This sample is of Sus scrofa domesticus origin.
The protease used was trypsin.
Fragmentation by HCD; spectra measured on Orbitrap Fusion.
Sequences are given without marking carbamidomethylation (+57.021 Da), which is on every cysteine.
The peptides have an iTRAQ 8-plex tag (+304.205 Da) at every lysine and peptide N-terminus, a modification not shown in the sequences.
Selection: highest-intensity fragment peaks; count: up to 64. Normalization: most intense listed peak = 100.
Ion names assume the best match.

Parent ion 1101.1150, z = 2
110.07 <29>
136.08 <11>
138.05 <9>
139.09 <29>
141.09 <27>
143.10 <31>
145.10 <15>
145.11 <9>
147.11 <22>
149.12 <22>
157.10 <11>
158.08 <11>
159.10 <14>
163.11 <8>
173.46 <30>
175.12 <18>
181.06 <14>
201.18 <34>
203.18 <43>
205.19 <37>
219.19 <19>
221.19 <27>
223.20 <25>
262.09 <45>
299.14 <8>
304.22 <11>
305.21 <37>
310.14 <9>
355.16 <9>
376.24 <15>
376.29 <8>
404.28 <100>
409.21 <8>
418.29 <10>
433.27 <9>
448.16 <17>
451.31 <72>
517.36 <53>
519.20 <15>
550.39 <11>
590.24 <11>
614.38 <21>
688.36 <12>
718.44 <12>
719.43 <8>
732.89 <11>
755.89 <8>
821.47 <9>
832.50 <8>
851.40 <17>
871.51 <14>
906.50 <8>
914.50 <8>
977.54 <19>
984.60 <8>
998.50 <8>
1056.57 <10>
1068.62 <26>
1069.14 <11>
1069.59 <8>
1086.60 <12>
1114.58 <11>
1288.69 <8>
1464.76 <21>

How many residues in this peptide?
15 residues long.

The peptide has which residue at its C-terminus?
K, lysine.

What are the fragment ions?
imm. H	110.07
imm. Y	136.08
a1	376.29
b1	404.28
y1	451.31
b2	517.36
y2	550.39
b11^2	688.36
b4	718.44
b6	906.50
b7	977.54
a8	1086.60
b8	1114.58

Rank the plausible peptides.
VLSNMGAHFGGYLVK
Confidence: very strong

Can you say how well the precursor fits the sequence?
The m/z calculates to 1101.1217, so the error is -6.1 ppm.